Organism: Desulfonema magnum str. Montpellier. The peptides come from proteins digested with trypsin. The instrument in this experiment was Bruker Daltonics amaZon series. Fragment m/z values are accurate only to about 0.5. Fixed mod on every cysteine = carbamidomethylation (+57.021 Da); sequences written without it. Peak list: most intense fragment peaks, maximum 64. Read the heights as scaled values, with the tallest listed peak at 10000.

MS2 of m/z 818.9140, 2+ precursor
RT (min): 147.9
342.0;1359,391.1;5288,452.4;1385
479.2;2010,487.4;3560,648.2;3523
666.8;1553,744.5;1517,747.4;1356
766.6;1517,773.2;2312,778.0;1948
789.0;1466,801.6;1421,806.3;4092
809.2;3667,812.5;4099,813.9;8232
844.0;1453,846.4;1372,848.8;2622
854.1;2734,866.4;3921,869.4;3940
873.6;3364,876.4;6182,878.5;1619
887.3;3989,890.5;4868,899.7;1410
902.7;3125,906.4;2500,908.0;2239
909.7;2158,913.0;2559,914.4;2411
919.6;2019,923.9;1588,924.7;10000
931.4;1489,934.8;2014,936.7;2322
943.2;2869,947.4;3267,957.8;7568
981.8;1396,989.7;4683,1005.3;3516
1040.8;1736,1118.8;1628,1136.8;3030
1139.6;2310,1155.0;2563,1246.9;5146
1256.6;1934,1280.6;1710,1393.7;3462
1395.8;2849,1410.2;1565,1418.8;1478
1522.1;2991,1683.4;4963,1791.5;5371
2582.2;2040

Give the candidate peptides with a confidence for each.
{"IGAAGMFIEDQLFPK": "almost certain, 99%"}

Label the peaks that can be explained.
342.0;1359 none,391.1;5288 y(3),452.4;1385 none
479.2;2010 none,487.4;3560 y(4)-NH3,648.2;3523 b(7)
666.8;1553 none,744.5;1517 none,747.4;1356 y(6)
766.6;1517 none,773.2;2312 none,778.0;1948 none
789.0;1466 none,801.6;1421 none,806.3;4092 none
809.2;3667 none,812.5;4099 none,813.9;8232 none
844.0;1453 none,846.4;1372 none,848.8;2622 none
854.1;2734 none,866.4;3921 none,869.4;3940 none
873.6;3364 none,876.4;6182 y(7),878.5;1619 none
887.3;3989 none,890.5;4868 b(9),899.7;1410 none
902.7;3125 none,906.4;2500 none,908.0;2239 none
909.7;2158 none,913.0;2559 none,914.4;2411 none
919.6;2019 none,923.9;1588 none,924.7;10000 none
931.4;1489 none,934.8;2014 none,936.7;2322 none
943.2;2869 none,947.4;3267 none,957.8;7568 none
981.8;1396 none,989.7;4683 y(8),1005.3;3516 b(10)
1040.8;1736 none,1118.8;1628 none,1136.8;3030 y(9)
1139.6;2310 none,1155.0;2563 none,1246.9;5146 b(12)
1256.6;1934 none,1280.6;1710 none,1393.7;3462 b(13)
1395.8;2849 y(12),1410.2;1565 none,1418.8;1478 none
1522.1;2991 none,1683.4;4963 none,1791.5;5371 none
2582.2;2040 none

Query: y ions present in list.
y3, y6, y7, y8, y9 and y12.